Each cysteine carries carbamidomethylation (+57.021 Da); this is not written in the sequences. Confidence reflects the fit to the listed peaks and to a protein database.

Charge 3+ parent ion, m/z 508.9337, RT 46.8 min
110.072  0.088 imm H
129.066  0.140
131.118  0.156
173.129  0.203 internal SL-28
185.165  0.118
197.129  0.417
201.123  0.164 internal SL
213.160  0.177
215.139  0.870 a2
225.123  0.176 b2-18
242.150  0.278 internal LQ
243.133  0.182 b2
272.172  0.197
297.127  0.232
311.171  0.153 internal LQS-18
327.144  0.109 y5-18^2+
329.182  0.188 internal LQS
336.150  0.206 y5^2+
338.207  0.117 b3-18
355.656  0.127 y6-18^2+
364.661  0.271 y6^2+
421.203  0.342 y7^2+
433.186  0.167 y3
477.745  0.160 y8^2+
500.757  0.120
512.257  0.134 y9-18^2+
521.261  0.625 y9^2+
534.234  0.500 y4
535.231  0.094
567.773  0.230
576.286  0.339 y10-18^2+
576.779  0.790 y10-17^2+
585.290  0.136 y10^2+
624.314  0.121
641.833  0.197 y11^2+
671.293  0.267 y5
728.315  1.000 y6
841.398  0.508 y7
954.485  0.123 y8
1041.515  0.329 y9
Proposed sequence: EILQSLLGHTCPR[Deamidated], probability 98%
Chemical formula: C65H109N19O21S | Monoisotopic mass: 1523.7766 Da | Precursor error: +1.7 ppm | Neutral mass: 1523.779 Da

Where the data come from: The specimen is from Homo sapiens. Protease for the digest: trypsin. Precursor fragmentation: HCD.